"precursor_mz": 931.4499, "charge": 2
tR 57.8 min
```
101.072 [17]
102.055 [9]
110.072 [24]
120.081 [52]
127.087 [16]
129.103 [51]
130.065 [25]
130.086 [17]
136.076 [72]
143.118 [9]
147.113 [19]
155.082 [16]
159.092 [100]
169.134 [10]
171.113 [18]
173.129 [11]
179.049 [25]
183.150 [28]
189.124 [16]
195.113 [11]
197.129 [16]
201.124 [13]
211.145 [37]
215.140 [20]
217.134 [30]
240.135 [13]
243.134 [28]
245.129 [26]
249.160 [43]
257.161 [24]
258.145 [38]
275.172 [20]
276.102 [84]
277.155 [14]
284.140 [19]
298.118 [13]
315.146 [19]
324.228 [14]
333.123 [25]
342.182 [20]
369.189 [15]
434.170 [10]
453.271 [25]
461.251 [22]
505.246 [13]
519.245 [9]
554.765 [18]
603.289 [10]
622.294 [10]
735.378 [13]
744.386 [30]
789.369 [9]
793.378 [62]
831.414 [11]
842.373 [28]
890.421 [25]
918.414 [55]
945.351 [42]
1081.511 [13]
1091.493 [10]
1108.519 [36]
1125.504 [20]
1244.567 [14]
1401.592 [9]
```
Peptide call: YLPPFYSYSPWWQK (99%)
Chemical formula: C96H120N18O21
Precursor mass error: -1.2 ppm
Intensity explained: 41%
Cleavages seen: 8 of 13
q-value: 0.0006
Peak labels:
147.113,y1
275.172,y2
461.251,y3
744.386,y5
831.414,y6
1081.511,y8
1244.567,y9
793.378,y12²⁺
277.155,b2
129.103,y1-H2O
130.086,y1-NH3
257.161,y2-H2O
258.145,y2-NH3
249.160,a2
342.182,internal PPF
505.246,internal PPFY
101.072,imm(Q)
120.081,imm(F)
136.076,imm(Y)
159.092,imm(W)

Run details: The biological source of the sample is Macrostomum lignano. The sample: strain: DV1. Protease for the digest: trypsin. Data were collected with HCD fragmentation on Q Exactive.